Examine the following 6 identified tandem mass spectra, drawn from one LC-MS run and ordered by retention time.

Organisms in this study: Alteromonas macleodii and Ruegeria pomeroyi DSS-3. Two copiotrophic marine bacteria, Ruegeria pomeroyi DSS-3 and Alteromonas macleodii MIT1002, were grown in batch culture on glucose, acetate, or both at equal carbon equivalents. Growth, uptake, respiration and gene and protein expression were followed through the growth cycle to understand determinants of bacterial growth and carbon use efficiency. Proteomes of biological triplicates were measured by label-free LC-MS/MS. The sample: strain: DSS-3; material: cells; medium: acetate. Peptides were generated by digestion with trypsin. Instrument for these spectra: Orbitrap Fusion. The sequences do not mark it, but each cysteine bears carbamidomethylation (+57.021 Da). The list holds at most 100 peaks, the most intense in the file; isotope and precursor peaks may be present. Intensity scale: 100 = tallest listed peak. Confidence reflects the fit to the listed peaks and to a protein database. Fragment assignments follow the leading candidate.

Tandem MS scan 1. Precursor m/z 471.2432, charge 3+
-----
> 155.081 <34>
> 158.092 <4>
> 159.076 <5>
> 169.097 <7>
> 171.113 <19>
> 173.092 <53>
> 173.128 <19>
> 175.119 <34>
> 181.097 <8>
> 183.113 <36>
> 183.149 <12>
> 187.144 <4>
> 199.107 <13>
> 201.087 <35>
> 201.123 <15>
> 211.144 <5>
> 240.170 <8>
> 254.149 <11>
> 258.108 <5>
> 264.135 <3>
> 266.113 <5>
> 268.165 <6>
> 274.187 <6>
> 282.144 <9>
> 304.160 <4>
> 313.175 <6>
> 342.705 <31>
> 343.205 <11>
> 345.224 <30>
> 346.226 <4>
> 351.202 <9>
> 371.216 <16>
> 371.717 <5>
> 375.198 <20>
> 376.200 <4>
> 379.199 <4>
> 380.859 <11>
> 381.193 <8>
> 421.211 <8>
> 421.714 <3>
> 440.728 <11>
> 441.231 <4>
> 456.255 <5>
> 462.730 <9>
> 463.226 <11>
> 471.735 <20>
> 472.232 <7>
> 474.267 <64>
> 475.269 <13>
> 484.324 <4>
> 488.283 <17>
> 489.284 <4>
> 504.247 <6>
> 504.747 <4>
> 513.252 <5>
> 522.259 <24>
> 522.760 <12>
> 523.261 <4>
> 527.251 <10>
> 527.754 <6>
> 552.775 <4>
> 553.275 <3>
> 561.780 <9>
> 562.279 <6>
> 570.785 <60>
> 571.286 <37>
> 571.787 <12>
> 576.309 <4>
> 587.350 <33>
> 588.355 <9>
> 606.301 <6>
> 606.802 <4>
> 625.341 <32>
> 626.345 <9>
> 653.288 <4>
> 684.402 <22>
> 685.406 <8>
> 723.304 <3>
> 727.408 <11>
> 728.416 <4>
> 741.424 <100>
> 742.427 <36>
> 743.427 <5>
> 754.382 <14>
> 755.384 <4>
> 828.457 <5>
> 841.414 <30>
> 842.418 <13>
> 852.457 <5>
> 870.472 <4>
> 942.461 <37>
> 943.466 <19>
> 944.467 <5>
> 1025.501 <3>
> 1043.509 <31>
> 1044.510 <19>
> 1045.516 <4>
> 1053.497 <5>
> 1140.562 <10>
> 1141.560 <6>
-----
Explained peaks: 175.119 -> y(1)+ +R; 304.160 -> y(2)+ +E; 375.198 -> y(3)+ +A; 488.283 -> y(4)+ +L; 625.341 -> y(5)+ +H; 313.175 -> y(5)++; 754.382 -> y(6)+ +E; 841.414 -> y(7)+ +S; 421.211 -> y(7)++; 942.461 -> y(8)+ +T; 1043.509 -> y(9)+ +T; 522.259 -> y(9)++; 1140.562 -> y(10)+ +P; 570.785 -> y(10)++; 380.859 -> y(10)+++; 606.301 -> y(11)++ +A; 201.123 -> b(2)+ +IS; 158.092 -> y(1)-NH3+; 463.226 -> y(8)-NH3++; 1025.501 -> y(9)-H2O+; 513.252 -> y(9)-H2O++; 561.780 -> y(10)-H2O++; 183.113 -> b(2)-H2O+; 254.149 -> b(3)-H2O+; 351.202 -> b(4)-H2O+; 173.128 -> a(2)+; 159.076 -> int SA; 169.097 -> int AP; 171.113 -> int PT-CO; 173.092 -> int AE-CO; 181.097 -> int PT-H2O; 199.107 -> int PT; 201.087 -> int AE; 653.288 -> int PTTSEH; 376.200 -> y(3)+ isotope; 381.193 -> y(10)+++ isotope; 421.714 -> y(7)++ isotope; 489.284 -> y(4)+ isotope; 522.760 -> y(9)++ isotope; 523.261 -> y(9)++ 2nd isotope; 562.279 -> y(10)-H2O++ isotope; 571.286 -> y(10)++ isotope; 571.787 -> y(10)++ 2nd isotope; 606.802 -> y(11)++ isotope; 626.345 -> y(5)+ isotope; 755.384 -> y(6)+ isotope; 842.418 -> y(7)+ isotope; 943.466 -> y(8)+ isotope; 944.467 -> y(8)+ 2nd isotope; 1044.510 -> y(9)+ isotope; 1045.516 -> y(9)+ 2nd isotope; 1141.560 -> y(10)+ isotope
Sequences that fit:
* ISAPTTSEHLAER (confidence 99%)
Modifications: none
Intensity explained: 56%
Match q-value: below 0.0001
Measured neutral mass: 1410.708 Da
Residues whose order the peaks leave open: I1-S2

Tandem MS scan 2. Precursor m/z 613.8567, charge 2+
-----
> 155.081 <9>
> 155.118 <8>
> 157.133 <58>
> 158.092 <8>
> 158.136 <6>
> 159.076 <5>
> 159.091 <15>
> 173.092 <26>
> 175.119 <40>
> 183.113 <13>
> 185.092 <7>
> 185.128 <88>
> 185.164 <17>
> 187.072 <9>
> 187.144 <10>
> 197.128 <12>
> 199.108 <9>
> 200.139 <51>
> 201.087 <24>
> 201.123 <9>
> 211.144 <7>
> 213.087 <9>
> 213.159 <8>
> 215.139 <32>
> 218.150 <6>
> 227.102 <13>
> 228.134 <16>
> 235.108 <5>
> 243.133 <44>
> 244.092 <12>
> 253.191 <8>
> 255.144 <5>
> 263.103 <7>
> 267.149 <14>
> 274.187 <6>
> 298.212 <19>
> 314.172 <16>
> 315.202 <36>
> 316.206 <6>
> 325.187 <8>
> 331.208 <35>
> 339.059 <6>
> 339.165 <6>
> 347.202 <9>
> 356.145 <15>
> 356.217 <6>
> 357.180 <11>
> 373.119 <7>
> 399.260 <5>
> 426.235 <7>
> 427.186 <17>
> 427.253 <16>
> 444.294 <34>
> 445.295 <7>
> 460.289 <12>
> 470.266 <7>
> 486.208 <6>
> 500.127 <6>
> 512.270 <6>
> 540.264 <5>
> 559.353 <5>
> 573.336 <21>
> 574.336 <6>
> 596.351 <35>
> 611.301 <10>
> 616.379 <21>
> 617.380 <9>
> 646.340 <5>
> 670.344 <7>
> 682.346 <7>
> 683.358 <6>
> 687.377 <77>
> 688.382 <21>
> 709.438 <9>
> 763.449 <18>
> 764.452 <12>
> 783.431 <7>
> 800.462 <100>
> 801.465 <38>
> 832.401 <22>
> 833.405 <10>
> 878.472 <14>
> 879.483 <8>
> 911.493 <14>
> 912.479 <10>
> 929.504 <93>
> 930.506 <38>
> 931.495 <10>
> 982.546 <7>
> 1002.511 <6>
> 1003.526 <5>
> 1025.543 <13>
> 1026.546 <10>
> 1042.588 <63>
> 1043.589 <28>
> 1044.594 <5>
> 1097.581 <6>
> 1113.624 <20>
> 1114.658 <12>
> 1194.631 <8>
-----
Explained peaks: 175.119 -> y(1)+ +R; 274.187 -> y(2)+ +V; 331.208 -> y(3)+ +G; 444.294 -> y(4)+ +I; 573.336 -> y(5)+ +E; 687.377 -> y(6)+ +N; 800.462 -> y(7)+ +L; 929.504 -> y(8)+ +E; 1042.588 -> y(9)+ +L; 1113.624 -> y(10)+ +A; 185.128 -> b(2)+ +LA; 298.212 -> b(3)+ +L; 427.253 -> b(4)+ +E; 783.431 -> b(7)+ +LNE; 158.092 -> y(1)-NH3+; 670.344 -> y(6)-NH3+; 911.493 -> y(8)-H2O+; 912.479 -> y(8)-NH3+; 157.133 -> a(2)+; 399.260 -> a(4)+; 215.139 -> int LE-CO; 243.133 -> int LE; 244.092 -> int NE; 314.172 -> int ALE; 356.217 -> int LEL; 158.136 -> a(2)+ isotope; 445.295 -> y(4)+ isotope; 574.336 -> y(5)+ isotope; 688.382 -> y(6)+ isotope; 801.465 -> y(7)+ isotope; 930.506 -> y(8)+ isotope; 1043.589 -> y(9)+ isotope; 1044.594 -> y(9)+ 2nd isotope
Sequences that fit:
* LALELNEIGVR (confidence 99%)
Modifications: none
Intensity explained: 56%
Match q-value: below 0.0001
Measured neutral mass: 1225.699 Da
Residues whose order the peaks leave open: none
Probable second peptide in the scan: NIPEEALAAVGETTEPAK, charge 3, m/z 613.98; its peaks: 218.150 -> y(2)+; 228.134 -> b(2)+; 315.202 -> y(3)+; 325.187 -> b(3)+; 646.340 -> y(6)+; 832.401 -> y(8)+; 1002.511 -> y(10)+

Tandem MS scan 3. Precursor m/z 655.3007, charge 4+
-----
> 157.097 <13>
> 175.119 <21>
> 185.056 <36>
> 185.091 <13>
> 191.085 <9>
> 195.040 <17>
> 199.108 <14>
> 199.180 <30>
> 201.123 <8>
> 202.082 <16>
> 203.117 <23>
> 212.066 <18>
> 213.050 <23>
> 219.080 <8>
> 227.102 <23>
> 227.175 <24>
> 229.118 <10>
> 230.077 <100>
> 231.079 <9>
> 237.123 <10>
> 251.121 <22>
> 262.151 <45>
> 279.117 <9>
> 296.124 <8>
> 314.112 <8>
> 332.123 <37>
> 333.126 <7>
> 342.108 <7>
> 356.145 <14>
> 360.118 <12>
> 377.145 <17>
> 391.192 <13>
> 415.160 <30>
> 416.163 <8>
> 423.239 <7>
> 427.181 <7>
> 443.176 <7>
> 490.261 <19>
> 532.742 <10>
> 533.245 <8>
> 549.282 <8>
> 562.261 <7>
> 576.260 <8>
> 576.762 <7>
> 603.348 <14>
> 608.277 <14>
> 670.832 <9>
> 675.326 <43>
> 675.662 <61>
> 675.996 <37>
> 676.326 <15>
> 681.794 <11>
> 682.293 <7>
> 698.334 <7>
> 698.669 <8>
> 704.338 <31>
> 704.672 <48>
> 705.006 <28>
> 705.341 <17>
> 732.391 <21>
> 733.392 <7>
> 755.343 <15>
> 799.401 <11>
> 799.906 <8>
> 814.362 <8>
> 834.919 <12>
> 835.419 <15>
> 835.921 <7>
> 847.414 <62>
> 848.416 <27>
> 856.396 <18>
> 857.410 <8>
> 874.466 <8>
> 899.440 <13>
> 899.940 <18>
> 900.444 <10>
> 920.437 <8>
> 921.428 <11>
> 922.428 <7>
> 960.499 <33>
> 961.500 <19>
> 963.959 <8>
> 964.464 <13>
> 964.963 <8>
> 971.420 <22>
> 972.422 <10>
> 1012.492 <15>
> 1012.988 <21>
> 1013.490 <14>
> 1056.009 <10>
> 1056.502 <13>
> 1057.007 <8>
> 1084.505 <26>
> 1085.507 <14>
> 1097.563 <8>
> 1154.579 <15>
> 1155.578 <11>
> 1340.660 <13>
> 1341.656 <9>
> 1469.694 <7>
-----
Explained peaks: 175.119 -> y(1)+ +R; 262.151 -> y(2)+ +S; 391.192 -> y(3)+ +E; 490.261 -> y(4)+ +V; 603.348 -> y(5)+ +I; 732.391 -> y(6)+ +E; 847.414 -> y(7)+ +D; 960.499 -> y(8)+ +I; 1097.563 -> y(9)+ +H; 549.282 -> y(9)++; 1154.579 -> y(10)+ +G; 1340.660 -> y(11)+ +W; 670.832 -> y(11)++; 1469.694 -> y(12)+ +E; 799.401 -> y(13)++ +K; 834.919 -> y(14)++ +A; 899.440 -> y(15)++ +E; 963.959 -> y(16)++ +E; 1012.492 -> y(17)++ +P; 675.326 -> y(17)+++; 1056.009 -> y(18)++ +S; 704.338 -> y(18)+++; 230.077 -> b(2)+ +DN; 377.145 -> b(3)+ +F; 237.123 -> y(4)-NH3++; 212.066 -> b(2)-H2O+; 213.050 -> b(2)-NH3+; 360.118 -> b(3)-NH3+; 202.082 -> a(2)+; 157.097 -> int SP-CO; 185.091 -> int SP; 191.085 -> int MS-CO; 199.108 -> int PE-CO; 201.123 -> int ID-CO; 219.080 -> int MS; 227.102 -> int PE; 229.118 -> int ID; 251.121 -> int FM-CO; 279.117 -> int FM; 356.145 -> int PEE; 427.181 -> int PEEA; 443.176 -> int SPEE; 231.079 -> b(2)+ isotope; 675.662 -> y(17)+++ isotope; 675.996 -> y(17)+++ 2nd isotope; 676.326 -> y(17)+++ 3rd isotope; 704.672 -> y(18)+++ isotope; 705.006 -> y(18)+++ 2nd isotope; 705.341 -> y(18)+++ 3rd isotope; 733.392 -> y(6)+ isotope; 799.906 -> y(13)++ isotope; 835.419 -> y(14)++ isotope; 835.921 -> y(14)++ 2nd isotope; 848.416 -> y(7)+ isotope; 899.940 -> y(15)++ isotope; 900.444 -> y(15)++ 2nd isotope; 961.500 -> y(8)+ isotope; 964.464 -> y(16)++ isotope; 964.963 -> y(16)++ 2nd isotope; 1012.988 -> y(17)++ isotope; 1013.490 -> y(17)++ 2nd isotope; 1056.502 -> y(18)++ isotope; 1057.007 -> y(18)++ 2nd isotope; 1155.578 -> y(10)+ isotope; 1341.656 -> y(11)+ isotope
Sequences that fit:
* DNFMSPEEAKEWGHIDEIVESR (confidence 99%)
Modifications: none
Intensity explained: 71%
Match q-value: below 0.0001
Measured neutral mass: 2617.174 Da
Residues whose order the peaks leave open: D1-N2

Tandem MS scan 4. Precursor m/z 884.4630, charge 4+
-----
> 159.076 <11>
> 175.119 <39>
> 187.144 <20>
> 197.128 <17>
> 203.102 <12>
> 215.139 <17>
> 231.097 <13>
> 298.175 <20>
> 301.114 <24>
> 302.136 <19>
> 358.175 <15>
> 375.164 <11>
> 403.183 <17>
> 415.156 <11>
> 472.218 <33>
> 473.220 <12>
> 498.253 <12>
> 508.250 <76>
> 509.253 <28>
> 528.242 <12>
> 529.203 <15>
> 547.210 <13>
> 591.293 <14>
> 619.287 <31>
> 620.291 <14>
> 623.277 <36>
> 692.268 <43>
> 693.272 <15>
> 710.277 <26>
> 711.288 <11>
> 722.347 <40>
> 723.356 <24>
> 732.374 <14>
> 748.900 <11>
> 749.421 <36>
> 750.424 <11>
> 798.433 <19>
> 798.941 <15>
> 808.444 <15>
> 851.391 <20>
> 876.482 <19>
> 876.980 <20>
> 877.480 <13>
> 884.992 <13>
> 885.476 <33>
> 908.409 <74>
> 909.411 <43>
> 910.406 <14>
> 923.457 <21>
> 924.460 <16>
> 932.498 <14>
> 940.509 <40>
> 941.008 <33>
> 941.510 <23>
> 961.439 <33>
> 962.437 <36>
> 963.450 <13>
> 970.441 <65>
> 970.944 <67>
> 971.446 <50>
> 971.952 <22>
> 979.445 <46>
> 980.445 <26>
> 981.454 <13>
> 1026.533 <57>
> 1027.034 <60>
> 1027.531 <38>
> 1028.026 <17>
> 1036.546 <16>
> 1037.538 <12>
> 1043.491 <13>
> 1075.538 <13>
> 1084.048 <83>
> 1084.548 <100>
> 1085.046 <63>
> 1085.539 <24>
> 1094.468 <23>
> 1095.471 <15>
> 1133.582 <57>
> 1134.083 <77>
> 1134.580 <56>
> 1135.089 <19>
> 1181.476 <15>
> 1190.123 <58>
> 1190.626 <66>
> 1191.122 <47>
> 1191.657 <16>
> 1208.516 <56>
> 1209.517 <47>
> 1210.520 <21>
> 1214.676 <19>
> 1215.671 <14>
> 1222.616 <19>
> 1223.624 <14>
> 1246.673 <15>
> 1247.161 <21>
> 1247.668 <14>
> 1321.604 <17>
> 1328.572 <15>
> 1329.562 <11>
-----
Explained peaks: 175.119 -> y(1)+ +R; 748.900 -> y(13)++; 798.433 -> y(14)++ +V; 876.482 -> y(16)++ +GV; 940.509 -> y(17)++ +Q; 1026.533 -> y(19)++ +GD; 1084.048 -> y(20)++ +D; 1133.582 -> y(21)++ +V; 1190.123 -> y(22)++ +L; 215.139 -> b(2)+ +IT; 1043.491 -> b(10)+; 1075.538 -> y(20)-NH3++; 197.128 -> b(2)-H2O+; 298.175 -> b(3)-H2O+; 498.253 -> b(5)-H2O+; 187.144 -> a(2)+; 301.114 -> int GDQ; 302.136 -> int TEA; 403.183 -> int TTEA; 415.156 -> int NGDQ; 798.941 -> y(14)++ isotope; 876.980 -> y(16)++ isotope; 877.480 -> y(16)++ 2nd isotope; 941.008 -> y(17)++ isotope; 941.510 -> y(17)++ 2nd isotope; 1027.034 -> y(19)++ isotope; 1027.531 -> y(19)++ 2nd isotope; 1028.026 -> y(19)++ 3rd isotope; 1084.548 -> y(20)++ isotope; 1085.046 -> y(20)++ 2nd isotope; 1085.539 -> y(20)++ 3rd isotope; 1134.083 -> y(21)++ isotope; 1134.580 -> y(21)++ 2nd isotope; 1135.089 -> y(21)++ 3rd isotope; 1190.626 -> y(22)++ isotope; 1191.122 -> y(22)++ 2nd isotope
Sequences that fit:
* ITTEALNGDQILVDGDQGVVHLRPEDSVVAAFR (confidence 99%)
Modifications: none
Intensity explained: 44%
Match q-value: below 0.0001
Measured neutral mass: 3533.823 Da
Residues whose order the peaks leave open: I1-T2, T3-Q10, G15-D16, G18-V19, H21-F32
Probable second peptide in the scan: MGTEGAYPPYNFINDAGEVDGFER, charge 3, m/z 883.72; its peaks: 508.250 -> y(4)+; 623.277 -> y(5)+; 710.277 -> b(7)+; 722.347 -> y(6)+; 851.391 -> y(7)+; 908.409 -> y(8)+; 979.445 -> y(9)+; 1094.468 -> y(10)+; 1208.516 -> y(11)+; 1321.604 -> y(12)+

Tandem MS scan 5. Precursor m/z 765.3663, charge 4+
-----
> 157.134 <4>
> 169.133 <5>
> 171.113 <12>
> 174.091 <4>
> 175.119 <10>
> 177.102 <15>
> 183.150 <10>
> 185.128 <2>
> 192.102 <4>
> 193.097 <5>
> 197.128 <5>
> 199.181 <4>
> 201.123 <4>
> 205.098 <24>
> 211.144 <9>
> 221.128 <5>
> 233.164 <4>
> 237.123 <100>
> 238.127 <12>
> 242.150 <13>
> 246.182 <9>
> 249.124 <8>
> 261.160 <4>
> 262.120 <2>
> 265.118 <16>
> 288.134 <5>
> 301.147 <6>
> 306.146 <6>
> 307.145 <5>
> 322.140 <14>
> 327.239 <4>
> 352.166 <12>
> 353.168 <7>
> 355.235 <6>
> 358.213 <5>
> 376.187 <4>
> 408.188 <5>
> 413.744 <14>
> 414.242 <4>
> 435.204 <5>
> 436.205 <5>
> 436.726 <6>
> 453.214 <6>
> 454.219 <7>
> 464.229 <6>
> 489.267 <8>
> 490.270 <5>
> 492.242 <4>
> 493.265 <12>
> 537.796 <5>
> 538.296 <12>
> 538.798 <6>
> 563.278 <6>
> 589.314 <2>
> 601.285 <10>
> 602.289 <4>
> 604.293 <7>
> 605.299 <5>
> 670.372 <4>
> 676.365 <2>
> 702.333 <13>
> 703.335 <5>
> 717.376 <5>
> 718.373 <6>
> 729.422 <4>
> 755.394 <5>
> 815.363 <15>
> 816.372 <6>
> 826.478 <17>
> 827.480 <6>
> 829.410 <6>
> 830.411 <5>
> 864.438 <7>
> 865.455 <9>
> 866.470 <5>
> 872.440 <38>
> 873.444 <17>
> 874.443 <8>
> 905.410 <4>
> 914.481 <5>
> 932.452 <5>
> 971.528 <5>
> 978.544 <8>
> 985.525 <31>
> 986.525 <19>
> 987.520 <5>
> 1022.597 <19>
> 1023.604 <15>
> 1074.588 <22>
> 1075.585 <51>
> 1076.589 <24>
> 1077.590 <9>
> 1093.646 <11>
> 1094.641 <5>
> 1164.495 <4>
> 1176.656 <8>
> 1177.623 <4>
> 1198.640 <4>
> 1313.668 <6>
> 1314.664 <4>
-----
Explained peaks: 175.119 -> y(1)+ +R; 464.229 -> y(4)+ +ASM; 601.285 -> y(5)+ +H; 301.147 -> y(5)++; 702.333 -> y(6)+ +T; 872.440 -> y(8)+ +GL; 436.726 -> y(8)++; 985.525 -> y(9)+ +L; 493.265 -> y(9)++; 1198.640 -> y(11)+ +NV; 1313.668 -> y(12)+ +D; 265.118 -> b(2)+ +TY; 322.140 -> b(3)+ +G; 237.123 -> a(2)+; 358.213 -> int PIF; 376.187 -> int FID; 238.127 -> a(2)+ isotope; 602.289 -> y(5)+ isotope; 703.335 -> y(6)+ isotope; 873.444 -> y(8)+ isotope; 874.443 -> y(8)+ 2nd isotope; 986.525 -> y(9)+ isotope; 1314.664 -> y(12)+ isotope
Sequences that fit:
* TYGFADSDM(ox)DRPIFIDNVLGLTHASMR (confidence 90%)
Modifications: oxidation on M9
Intensity explained: 36%
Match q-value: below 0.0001
Measured neutral mass: 3057.436 Da
Residues whose order the peaks leave open: T1-Y2, F4-I15, N17-V18, G20-L21, A24-M26

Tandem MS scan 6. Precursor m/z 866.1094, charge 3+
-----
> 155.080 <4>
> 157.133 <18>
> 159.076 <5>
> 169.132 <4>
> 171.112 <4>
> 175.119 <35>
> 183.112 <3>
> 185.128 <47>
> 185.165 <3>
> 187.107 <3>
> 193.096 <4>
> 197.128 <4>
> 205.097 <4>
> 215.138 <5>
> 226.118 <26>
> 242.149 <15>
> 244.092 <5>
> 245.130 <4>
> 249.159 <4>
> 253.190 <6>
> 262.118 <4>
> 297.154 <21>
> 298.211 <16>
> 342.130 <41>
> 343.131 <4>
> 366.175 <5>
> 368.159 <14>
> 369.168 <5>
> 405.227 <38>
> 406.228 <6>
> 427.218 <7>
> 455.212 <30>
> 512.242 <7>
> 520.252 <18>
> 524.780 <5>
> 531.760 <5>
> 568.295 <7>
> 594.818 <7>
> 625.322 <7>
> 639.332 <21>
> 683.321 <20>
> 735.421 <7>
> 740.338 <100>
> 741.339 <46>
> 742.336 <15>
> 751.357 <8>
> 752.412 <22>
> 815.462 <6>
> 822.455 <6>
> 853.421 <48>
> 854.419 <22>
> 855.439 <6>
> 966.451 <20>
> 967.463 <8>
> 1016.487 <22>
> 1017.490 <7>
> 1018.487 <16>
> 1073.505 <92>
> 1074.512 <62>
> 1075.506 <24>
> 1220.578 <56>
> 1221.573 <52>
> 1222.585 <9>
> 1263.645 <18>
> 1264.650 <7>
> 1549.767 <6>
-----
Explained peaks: 175.119 -> y(1)+ +R; 405.227 -> y(3)+ +MV; 520.252 -> y(4)+ +D; 683.321 -> y(5)+ +Y; 740.338 -> y(6)+ +G; 853.421 -> y(7)+ +L; 427.218 -> y(7)++; 1016.487 -> y(8)+ +Y; 1073.505 -> y(9)+ +G; 1220.578 -> y(10)+ +F; 185.128 -> b(2)+ +IA; 298.211 -> b(3)+ +L; 639.332 -> b(6)+ +PED; 752.412 -> b(7)+ +L; 1263.645 -> b(13)+; 157.133 -> a(2)+; 159.076 -> int AS; 171.112 -> int GL; 205.097 -> int FG; 226.118 -> int PQ; 242.149 -> int AGL; 297.154 -> int PQA; 342.130 -> int PED; 368.159 -> int FGY; 455.212 -> int LPED; 512.242 -> int PQASAG; 343.131 -> int PED isotope; 406.228 -> y(3)+ isotope; 741.339 -> y(6)+ isotope; 742.336 -> y(6)+ 2nd isotope; 854.419 -> y(7)+ isotope; 1017.490 -> y(8)+ isotope; 1074.512 -> y(9)+ isotope; 1075.506 -> y(9)+ 2nd isotope; 1221.573 -> y(10)+ isotope; 1222.585 -> y(10)+ 2nd isotope; 1264.650 -> b(13)+ isotope
Sequences that fit:
* IALPEDLPQASAGLFGYLGYDMVR (confidence 99%)
Modifications: none
Intensity explained: 85%
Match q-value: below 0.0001
Measured neutral mass: 2595.306 Da
Residues whose order the peaks leave open: I1-A2, P4-D6, P8-G13, M22-V23